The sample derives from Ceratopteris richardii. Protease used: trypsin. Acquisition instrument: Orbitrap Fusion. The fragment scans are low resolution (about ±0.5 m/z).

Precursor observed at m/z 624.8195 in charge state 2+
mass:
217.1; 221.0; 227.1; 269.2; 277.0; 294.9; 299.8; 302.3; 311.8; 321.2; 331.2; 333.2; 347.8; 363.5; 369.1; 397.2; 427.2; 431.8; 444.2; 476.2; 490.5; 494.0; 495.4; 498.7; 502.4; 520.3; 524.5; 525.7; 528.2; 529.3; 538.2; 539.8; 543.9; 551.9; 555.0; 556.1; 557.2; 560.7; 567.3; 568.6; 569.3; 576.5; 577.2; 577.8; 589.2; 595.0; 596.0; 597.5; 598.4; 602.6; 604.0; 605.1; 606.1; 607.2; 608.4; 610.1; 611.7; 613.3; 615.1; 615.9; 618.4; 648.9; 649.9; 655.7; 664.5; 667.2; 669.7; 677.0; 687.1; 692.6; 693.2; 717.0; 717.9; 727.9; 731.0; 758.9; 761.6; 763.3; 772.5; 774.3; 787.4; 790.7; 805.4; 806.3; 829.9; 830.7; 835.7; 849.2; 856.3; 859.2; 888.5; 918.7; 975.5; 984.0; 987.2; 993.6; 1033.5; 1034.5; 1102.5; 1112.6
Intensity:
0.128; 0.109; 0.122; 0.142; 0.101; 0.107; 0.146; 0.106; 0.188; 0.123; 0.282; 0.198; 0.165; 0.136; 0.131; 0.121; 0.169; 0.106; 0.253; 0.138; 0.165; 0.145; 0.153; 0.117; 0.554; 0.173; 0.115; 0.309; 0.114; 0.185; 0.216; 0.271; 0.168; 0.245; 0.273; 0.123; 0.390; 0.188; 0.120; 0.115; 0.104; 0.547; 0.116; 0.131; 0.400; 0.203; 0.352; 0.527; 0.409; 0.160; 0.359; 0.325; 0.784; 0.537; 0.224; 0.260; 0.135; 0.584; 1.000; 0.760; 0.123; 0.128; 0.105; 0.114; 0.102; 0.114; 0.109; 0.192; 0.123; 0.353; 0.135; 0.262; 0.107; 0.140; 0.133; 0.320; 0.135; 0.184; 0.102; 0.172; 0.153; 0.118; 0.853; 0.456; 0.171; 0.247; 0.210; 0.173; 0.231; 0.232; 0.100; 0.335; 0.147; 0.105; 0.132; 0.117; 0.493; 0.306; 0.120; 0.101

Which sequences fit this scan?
{"TNDILSDEITK": 0.99}

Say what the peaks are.
y4 at 490.5, y6 at 692.6, y7 at 805.4, y8 at 918.7, y9 at 1033.5, b3 at 331.2, b4 at 444.2, b5 at 557.2, b8 at 888.5, b10 at 1102.5, b4-NH3 at 427.2, y7 M+1 at 806.3, y9 M+1 at 1034.5

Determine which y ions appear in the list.
y4, y6, y7, y8 and y9.

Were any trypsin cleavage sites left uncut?
It has none.

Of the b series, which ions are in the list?
b3, b4, b5, b8 and b10.

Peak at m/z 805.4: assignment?
For m/z 805.4, the assignment is y7: the last 7 residues (LSDEITK), charge 1+.